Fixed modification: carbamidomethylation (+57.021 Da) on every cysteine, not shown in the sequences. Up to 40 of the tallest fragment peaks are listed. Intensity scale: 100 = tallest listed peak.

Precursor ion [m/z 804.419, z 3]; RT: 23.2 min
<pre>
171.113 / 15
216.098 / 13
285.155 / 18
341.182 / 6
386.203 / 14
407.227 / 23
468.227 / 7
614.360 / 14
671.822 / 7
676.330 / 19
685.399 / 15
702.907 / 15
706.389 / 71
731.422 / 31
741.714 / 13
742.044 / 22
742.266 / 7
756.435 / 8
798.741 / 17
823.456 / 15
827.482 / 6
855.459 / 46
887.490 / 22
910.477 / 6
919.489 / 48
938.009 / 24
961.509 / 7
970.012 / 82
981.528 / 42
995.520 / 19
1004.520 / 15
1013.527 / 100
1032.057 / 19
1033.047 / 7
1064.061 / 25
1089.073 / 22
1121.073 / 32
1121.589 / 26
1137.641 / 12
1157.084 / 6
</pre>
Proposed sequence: VANTSTQTM(+15.99)GPR(+14.02)PAAAAAAATPAVR, 0.99
Monoisotopic mass: 2410.2387 Da; Explained intensity: 74%; Cleavages seen: 12 of 24; Protein's organism: Homo sapiens; Precursor neutral mass: 2410.235 Da; Residues whose order the peaks leave open: V1-A2, T8-M9, P11-R12, P13-A17, A20-R25
Interpreted peaks: 614.360 [y6], 685.399 [y7], 756.435 [y8], 1137.641 [y13], 702.907 [y15²⁺], 731.422 [y16²⁺], 855.459 [y18²⁺], 919.489 [y19²⁺], 970.012 [y20²⁺], 1013.527 [y21²⁺], 1064.061 [y22²⁺], 1121.073 [y23²⁺], 171.113 [b2], 285.155 [b3], 386.203 [b4], 823.456 [y18-CH4SO²⁺], 887.490 [y19-CH4SO²⁺], 910.477 [y19-H2O²⁺], 938.009 [y20-CH4SO²⁺], 981.528 [y21-CH4SO²⁺], 1004.520 [y21-H2O²⁺], 1032.057 [y22-CH4SO²⁺], 1089.073 [y23-CH4SO²⁺], 798.741 [precursor-NH3³⁺], 216.098 [int(NT)], 341.182 [int(AATP)]

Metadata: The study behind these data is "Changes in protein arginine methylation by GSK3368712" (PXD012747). The sample material stems from Homo sapiens. Proteins were proteolysed with trypsin. Precursor fragmentation: HCD.